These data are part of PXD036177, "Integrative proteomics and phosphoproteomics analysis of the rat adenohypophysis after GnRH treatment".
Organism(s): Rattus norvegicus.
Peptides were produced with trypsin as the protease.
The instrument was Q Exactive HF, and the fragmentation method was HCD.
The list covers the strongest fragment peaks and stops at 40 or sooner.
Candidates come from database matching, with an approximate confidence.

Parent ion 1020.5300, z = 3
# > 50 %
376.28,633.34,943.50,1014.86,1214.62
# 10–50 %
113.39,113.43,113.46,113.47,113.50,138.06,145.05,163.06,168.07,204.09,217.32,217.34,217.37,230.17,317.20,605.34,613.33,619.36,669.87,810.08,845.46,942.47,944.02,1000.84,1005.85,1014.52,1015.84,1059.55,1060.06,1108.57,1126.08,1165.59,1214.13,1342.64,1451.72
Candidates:
- (+229.16)-STGGTPPDSSLVTYELHSRPEQDK(+229.16) | 90%
PTMs: a TMT 6/10/11-plex tag on the N-terminus and a TMT 6/10/11-plex tag on K24 | Chemical formula: C126[13C]8H213N33[15N]2O46 | Calculated mass: 3058.5613 Da | Error: +2.2 ppm | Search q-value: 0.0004 | Species: Rattus norvegicus | Measured neutral mass: 3058.568 Da
Peak identities: 230.17 is cleaved tag, 317.20 is b1+, 376.28 is y1+, 605.34 is a5+, 613.33 is y8++, 619.36 is y3+, 633.34 is b5+, 669.87 is y9++, 845.46 is y5+, 942.47 is b8+, 1014.52 is precursor-H2O+++, 1014.86 is precursor-NH3+++, 1059.55 is y16++, 1108.57 is y17-NH3++, 1165.59 is y18++, 1214.13 is y19++, 1214.62 is y19++ M+1, 1342.64 is b23++